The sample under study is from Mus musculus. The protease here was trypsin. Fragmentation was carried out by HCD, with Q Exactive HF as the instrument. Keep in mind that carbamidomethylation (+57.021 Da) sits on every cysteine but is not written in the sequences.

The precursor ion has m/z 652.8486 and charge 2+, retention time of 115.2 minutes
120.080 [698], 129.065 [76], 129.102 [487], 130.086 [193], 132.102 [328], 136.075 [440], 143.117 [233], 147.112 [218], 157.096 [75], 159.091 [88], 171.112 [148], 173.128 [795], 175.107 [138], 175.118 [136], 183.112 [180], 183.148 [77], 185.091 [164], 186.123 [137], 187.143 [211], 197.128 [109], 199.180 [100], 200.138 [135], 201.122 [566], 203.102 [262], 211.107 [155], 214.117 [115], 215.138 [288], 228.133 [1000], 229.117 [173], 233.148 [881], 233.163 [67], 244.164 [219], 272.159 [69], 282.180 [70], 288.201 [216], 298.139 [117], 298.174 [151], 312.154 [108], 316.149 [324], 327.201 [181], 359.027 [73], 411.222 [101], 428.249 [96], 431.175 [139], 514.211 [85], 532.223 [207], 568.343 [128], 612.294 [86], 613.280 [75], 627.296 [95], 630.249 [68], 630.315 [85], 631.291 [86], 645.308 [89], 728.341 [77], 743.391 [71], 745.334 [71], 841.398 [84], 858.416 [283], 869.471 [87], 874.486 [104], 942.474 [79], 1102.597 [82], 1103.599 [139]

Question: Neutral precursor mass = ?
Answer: 1303.683 Da, obtained as 2 × (m/z − 1.00728).

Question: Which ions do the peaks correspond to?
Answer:
* 132.102 = y1 +L
* 233.148 = y2 +T
* 228.133 = b2 +IN
* 327.201 = b3 +V
* 428.249 = b4 +T
* 743.391 = b7 +DSL
* 858.416 = b8 +D
* 215.138 = y2-H2O
* 211.107 = b2-NH3
* 411.222 = b4-NH3
* 612.294 = b6-H2O
* 613.280 = b6-NH3
* 841.398 = b8-NH3
* 200.138 = a2
* 298.139 = int VTD-H2O
* 316.149 = int VTD
* 431.175 = int DSLD

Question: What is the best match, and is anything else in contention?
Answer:
#1 INVTDSLDLTTL (confidence 99%)

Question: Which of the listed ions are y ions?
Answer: y1 and y2.